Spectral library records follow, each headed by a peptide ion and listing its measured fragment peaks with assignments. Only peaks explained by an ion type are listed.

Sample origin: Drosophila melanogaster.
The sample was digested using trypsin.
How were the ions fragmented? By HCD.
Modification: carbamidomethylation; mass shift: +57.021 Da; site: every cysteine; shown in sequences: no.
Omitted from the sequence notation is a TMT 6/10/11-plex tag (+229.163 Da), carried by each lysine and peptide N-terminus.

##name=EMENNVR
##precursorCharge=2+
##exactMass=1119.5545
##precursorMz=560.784
102.055, 11 = imm E
104.053, 16 = imm M
112.087, 17 = imm R-NH3
158.092, 37 = y_1-NH3
175.119, 100 = y_1
229.093, 16 = int NN
230.170, 95 = intact tag
257.161, 14 = y_2-NH3
261.090, 22 = int ME
274.187, 18 = y_2
331.217, 29 = a_1
359.212, 62 = b_1
371.204, 18 = y_3-NH3
375.133, 11 = int MEN
462.259, 12 = a_2
485.247, 16 = y_4-NH3
490.253, 33 = b_2
502.273, 23 = y_4
591.301, 29 = a_3
619.296, 56 = b_3
705.345, 16 = a_4
733.340, 48 = b_4
762.356, 17 = y_6
819.387, 13 = a_5
847.384, 22 = b_5
//
Posterior probability: 99%

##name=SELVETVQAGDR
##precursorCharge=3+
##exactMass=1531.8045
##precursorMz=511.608
101.071, 10 = imm Q
112.087, 9 = imm R-NH3
158.092, 19 = y_1-NH3
175.119, 77 = y_1
230.171, 46 = intact tag
317.202, 11 = b_1
347.167, 16 = y_3
418.205, 29 = y_4
418.250, 26 = a_2
446.245, 100 = b_2
529.236, 16 = y_5-NH3
531.334, 22 = a_3
546.263, 23 = y_5
559.329, 87 = b_3
630.403, 11 = a_4
645.332, 13 = y_6
658.398, 32 = b_4
746.378, 14 = y_7
787.438, 15 = b_5
870.480, 8 = b_6-H2O
//
Posterior probability: 99%

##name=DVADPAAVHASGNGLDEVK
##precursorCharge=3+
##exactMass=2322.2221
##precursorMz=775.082
110.072, 100 = imm H
181.109, 8 = int HA-CO
209.104, 11 = int HA
230.170, 46 = intact tag
240.135, 8 = int PAA
317.203, 7 = a_1
345.198, 11 = b_1
376.277, 24 = y_1
416.272, 7 = a_2
444.266, 8 = b_2
475.345, 12 = y_2
515.305, 10 = b_3
553.297, 10 = b_9^2
604.388, 17 = y_3
630.331, 88 = b_4
719.416, 11 = y_4
798.422, 22 = b_6
869.459, 45 = b_7
968.529, 31 = b_8
1060.584, 10 = y_8
1147.619, 14 = y_9
1218.655, 13 = y_10
//
Posterior probability: 99%